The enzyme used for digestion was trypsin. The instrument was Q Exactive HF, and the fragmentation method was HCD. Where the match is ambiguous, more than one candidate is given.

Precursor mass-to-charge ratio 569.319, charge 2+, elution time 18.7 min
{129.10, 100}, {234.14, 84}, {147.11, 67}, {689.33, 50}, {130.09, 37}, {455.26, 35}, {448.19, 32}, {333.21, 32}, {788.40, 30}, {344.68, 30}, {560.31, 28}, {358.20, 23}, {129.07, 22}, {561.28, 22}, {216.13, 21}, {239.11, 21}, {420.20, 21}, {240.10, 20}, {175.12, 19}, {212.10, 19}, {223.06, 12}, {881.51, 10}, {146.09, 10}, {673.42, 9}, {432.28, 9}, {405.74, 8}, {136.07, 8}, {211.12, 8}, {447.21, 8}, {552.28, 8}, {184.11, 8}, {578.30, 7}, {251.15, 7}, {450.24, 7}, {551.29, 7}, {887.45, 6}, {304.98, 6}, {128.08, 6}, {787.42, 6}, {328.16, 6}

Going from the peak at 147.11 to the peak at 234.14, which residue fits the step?
A residue mass of 87.03, that of serine (S), matches the observed gap of 87.03.

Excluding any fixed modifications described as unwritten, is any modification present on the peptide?
Modifications to report: none.

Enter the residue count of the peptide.
Its length is 10 residues.

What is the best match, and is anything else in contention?
QQAHIQVVSK
Reliability: secure
Other candidates: -

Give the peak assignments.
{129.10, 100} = y1-H2O, {234.14, 84} = y2, {147.11, 67} = y1, {689.33, 50} = b6-NH3, {130.09, 37} = y1-NH3, {455.26, 35} = ?, {448.19, 32} = b4-NH3, {333.21, 32} = y3, {788.40, 30} = b7-NH3, {344.68, 30} = b6-H2O(2+), {560.31, 28} = parent-H2O(2+), {358.20, 23} = ?, {129.07, 22} = ?, {561.28, 22} = b5-NH3, {216.13, 21} = y2-H2O, {239.11, 21} = b2-H2O, {420.20, 21} = ?, {240.10, 20} = b2-NH3, {175.12, 19} = ?, {212.10, 19} = ?, {223.06, 12} = ?, {881.51, 10} = y8, {146.09, 10} = ?, {673.42, 9} = y6, {432.28, 9} = y4, {405.74, 8} = y7(2+), {136.07, 8} = ?, {211.12, 8} = ?, {447.21, 8} = b4-H2O, {552.28, 8} = ?, {184.11, 8} = ?, {578.30, 7} = b5, {251.15, 7} = ?, {450.24, 7} = int(QAHI), {551.29, 7} = ?, {887.45, 6} = ?, {304.98, 6} = ?, {128.08, 6} = ?, {787.42, 6} = b7-H2O, {328.16, 6} = b3